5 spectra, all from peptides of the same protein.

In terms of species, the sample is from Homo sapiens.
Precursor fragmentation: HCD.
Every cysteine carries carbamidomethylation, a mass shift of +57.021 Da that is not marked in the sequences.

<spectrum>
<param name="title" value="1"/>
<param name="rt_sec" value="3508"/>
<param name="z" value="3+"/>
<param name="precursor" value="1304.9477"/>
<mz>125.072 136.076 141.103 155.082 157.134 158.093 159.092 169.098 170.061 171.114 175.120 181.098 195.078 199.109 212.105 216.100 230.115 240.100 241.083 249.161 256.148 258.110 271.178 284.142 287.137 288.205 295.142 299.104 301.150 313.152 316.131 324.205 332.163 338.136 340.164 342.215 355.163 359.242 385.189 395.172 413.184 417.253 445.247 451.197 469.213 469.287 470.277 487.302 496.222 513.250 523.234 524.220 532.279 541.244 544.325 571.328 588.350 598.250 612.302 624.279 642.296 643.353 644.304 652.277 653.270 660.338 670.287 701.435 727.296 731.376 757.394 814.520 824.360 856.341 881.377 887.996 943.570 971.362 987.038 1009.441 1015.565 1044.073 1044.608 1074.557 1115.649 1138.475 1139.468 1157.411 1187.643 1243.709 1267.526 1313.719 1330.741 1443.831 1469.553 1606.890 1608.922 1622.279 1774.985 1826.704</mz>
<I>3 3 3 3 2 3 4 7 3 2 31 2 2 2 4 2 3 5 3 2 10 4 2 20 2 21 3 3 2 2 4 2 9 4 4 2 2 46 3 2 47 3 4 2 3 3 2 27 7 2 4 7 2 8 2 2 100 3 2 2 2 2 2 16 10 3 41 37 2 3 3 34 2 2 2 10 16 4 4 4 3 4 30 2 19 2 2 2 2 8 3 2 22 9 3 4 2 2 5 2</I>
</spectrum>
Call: QEPWEPGGQEEEEDGEGGPTPAYLSQATELITQALR
Chance of being right: 0.99
Other contenders: n/a
Assignments: 136.076 imm Y | 141.103 internal PA-CO | 155.082 internal PG | 158.093 y1-NH3 | 159.092 imm W | 169.098 internal PA | 171.114 internal PT-CO | 175.120 y1 | 181.098 internal PT-H2O | 199.109 internal PT | 212.105 internal PGG | 216.100 internal SQ | 230.115 a2 | 240.100 b2-H2O | 241.083 b2-NH3 | 256.148 internal PW-CO | 258.110 b2 | 271.178 y2-NH3 | 284.142 internal PW | 287.137 internal SQA | 288.205 y2 | 301.150 internal QAT | 313.152 internal GGPT | 316.131 internal WE | 332.163 internal PAY | 338.136 b3-NH3 | 340.164 internal PGGQ | 342.215 y3-NH3 | 355.163 b3 | 359.242 y3 | 395.172 internal EPW-H2O | 413.184 internal EPW | 445.247 internal PAYL | 470.277 y4-NH3 | 487.302 y4 | 513.250 a4 | 523.234 b4-H2O | 524.220 b4-NH3 | 532.279 internal PAYLS | 541.244 b4 | 571.328 y5-NH3 | 588.350 y5 | 598.250 internal PGGQEE | 624.279 internal PWEPGG | 642.296 a5 | 643.353 internal PTPAYL | 652.277 b5-H2O | 660.338 internal PAYLSQ | 670.287 b5 | 701.435 y6 | 814.520 y7 | 824.360 b7 | 881.377 b8 | 887.996 y16++ | 943.570 y8 | 987.038 y18++ | 1009.441 b9 | 1015.565 y19++ | 1044.073 y20++ | 1044.608 y9 | 1115.649 y10 | 1243.709 y11 | 1267.526 b11 | 1313.719 y12-NH3 | 1330.741 y12 | 1443.831 y13 | 1606.890 y14 | 1622.279 y31++ | 1774.985 y16 | 1826.704 b16

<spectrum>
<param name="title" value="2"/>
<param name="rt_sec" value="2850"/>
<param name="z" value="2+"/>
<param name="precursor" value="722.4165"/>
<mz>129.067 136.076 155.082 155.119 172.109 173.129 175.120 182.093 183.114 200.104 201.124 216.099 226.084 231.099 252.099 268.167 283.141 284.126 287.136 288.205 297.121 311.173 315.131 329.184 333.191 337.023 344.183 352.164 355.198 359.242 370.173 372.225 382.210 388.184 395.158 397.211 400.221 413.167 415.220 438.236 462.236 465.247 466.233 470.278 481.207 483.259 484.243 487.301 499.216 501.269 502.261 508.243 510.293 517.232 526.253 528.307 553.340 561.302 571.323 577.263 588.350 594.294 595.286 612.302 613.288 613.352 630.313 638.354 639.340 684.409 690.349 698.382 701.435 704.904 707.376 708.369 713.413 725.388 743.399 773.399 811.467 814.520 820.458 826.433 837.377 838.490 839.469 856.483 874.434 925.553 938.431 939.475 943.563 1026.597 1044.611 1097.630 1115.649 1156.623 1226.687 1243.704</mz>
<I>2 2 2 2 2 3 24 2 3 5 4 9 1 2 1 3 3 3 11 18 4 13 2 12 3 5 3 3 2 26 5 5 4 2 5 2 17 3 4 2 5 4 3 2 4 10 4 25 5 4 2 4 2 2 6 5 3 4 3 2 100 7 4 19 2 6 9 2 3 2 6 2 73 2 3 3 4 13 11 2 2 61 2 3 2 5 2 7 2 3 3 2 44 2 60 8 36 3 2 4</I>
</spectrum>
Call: LSQATELITQALR
Chance of being right: 0.99
Other contenders: n/a
Assignments: 172.109 internal QA-CO | 173.129 a2 | 175.120 y1 | 183.114 b2-H2O | 200.104 internal QA | 201.124 b2 | 216.099 internal SQ | 231.099 internal TE | 287.136 internal SQA | 288.205 y2 | 311.173 b3-H2O | 329.184 b3 | 344.183 internal TEL | 359.242 y3 | 372.225 a4 | 382.210 b4-H2O | 388.184 internal SQAT | 400.221 b4 | 415.220 internal ATEL | 470.278 y4-NH3 | 483.259 b5-H2O | 484.243 b5-NH3 | 487.301 y4 | 501.269 b5 | 571.323 y5-NH3 | 588.350 y5 | 612.302 b6-H2O | 613.288 b6-NH3 | 613.352 y11-H2O++ | 630.313 b6 | 684.409 y6-NH3 | 701.435 y6 | 713.413 parent-H2O++ | 725.388 b7-H2O | 743.399 b7 | 814.520 y7 | 856.483 b8 | 925.553 y8-H2O | 943.563 y8 | 1026.597 y9-H2O | 1044.611 y9 | 1097.630 y10-H2O | 1115.649 y10 | 1156.623 b11 | 1226.687 y11-NH3 | 1243.704 y11

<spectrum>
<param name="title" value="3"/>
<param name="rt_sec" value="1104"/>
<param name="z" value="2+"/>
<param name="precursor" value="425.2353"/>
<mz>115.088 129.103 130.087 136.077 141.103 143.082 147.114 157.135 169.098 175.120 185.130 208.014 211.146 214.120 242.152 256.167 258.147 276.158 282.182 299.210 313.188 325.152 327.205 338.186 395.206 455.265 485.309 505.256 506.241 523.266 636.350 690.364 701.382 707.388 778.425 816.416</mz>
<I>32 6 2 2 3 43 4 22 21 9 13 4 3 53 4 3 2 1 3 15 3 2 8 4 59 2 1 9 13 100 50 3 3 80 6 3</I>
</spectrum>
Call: AAALQGYR
Chance of being right: 0.99
Other contenders: n/a
Assignments: 115.088 a2 | 136.077 imm Y | 143.082 b2 | 157.135 internal AL-CO | 175.120 y1 | 185.130 internal AL | 214.120 b3 | 242.152 internal LQ | 256.167 internal AAL | 299.210 a4 | 313.188 internal ALQ | 327.205 b4 | 338.186 y2 | 395.206 y3 | 455.265 b5 | 505.256 y4-H2O | 506.241 y4-NH3 | 523.266 y4 | 636.350 y5 | 690.364 y6-NH3 | 707.388 y6 | 778.425 y7

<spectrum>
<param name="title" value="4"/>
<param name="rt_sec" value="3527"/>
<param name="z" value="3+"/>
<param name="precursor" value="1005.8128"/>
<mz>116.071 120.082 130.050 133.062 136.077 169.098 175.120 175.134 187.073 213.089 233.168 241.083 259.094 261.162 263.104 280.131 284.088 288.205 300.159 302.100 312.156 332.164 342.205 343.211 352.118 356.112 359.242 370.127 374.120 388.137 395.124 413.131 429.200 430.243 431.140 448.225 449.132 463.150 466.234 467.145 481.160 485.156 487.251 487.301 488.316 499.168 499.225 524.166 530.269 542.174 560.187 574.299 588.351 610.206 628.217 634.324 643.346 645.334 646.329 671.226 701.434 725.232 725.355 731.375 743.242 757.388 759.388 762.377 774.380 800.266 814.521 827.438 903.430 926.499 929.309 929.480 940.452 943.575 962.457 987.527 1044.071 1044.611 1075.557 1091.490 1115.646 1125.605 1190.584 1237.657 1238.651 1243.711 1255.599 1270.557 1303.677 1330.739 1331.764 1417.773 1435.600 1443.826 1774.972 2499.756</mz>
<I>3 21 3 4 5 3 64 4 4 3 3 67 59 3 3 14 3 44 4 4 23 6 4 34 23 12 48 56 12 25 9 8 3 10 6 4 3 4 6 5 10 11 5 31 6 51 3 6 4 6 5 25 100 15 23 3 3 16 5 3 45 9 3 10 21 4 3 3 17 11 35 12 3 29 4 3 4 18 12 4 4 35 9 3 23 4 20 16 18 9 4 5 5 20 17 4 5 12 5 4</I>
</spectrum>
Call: [Gln->pyro-Glu]-QEEEEDGEGGPTPAYLSQATELITQALR
Chance of being right: 0.99
Other contenders: n/a
Assignments: 136.077 imm Y | 169.098 internal PA | 175.120 y1 | 187.073 internal GE | 213.089 a2 | 241.083 b2 | 259.094 internal EE | 284.088 internal EDG-H2O | 288.205 y2 | 302.100 internal EDG | 332.164 internal PAY | 352.118 b3-H2O | 356.112 internal EED-H2O | 359.242 y3 | 370.127 b3 | 374.120 internal EED | 388.137 internal EEE | 481.160 b4-H2O | 487.301 y4 | 499.168 b4 | 588.351 y5 | 610.206 b5-H2O | 628.217 b5 | 643.346 internal PTPAYL | 701.434 y6 | 725.232 b6-H2O | 743.242 b6 | 800.266 b7 | 814.521 y7 | 929.309 b8 | 1044.071 y20++ | 1044.611 y9 | 1115.646 y10 | 1243.711 y11 | 1330.739 y12 | 1443.826 y13 | 1774.972 y16

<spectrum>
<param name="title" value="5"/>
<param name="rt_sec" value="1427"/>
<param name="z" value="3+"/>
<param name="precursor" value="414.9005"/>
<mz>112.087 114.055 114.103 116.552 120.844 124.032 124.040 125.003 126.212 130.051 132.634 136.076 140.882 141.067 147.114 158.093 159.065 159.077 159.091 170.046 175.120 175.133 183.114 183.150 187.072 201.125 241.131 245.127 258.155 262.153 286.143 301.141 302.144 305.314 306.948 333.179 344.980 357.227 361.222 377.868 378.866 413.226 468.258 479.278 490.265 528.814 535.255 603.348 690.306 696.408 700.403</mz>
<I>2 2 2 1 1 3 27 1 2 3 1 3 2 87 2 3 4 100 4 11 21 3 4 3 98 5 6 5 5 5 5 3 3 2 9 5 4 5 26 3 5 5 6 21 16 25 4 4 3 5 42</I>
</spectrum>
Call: GEVTRPLEVSR
Chance of being right: 0.99
Other contenders: n/a
Assignments: 112.087 imm R-NH3 | 158.093 y1-NH3 | 159.077 a2 | 175.120 y1 | 183.114 internal VT-H2O | 187.072 b2 | 201.125 internal VT | 245.127 y2-NH3 | 262.153 y2 | 286.143 b3 | 357.227 internal VTR | 361.222 y3 | 479.278 y8++ | 490.265 y4 | 528.814 y9++ | 603.348 y5 | 700.403 y6

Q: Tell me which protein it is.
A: Sorting nexin-15 (SNX15, Q9NRS6).

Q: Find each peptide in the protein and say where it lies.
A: GEVTRPLEVSR (126-136), QEPWEPGGQEEEEDGEGGPTPAYLSQATELITQALR (246-281), QEEEEDGEGGPTPAYLSQATELITQALR (254-281), LSQATELITQALR (269-281), AAALQGYR (289-296).

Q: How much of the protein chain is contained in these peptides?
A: 55 of 342 residues (16%).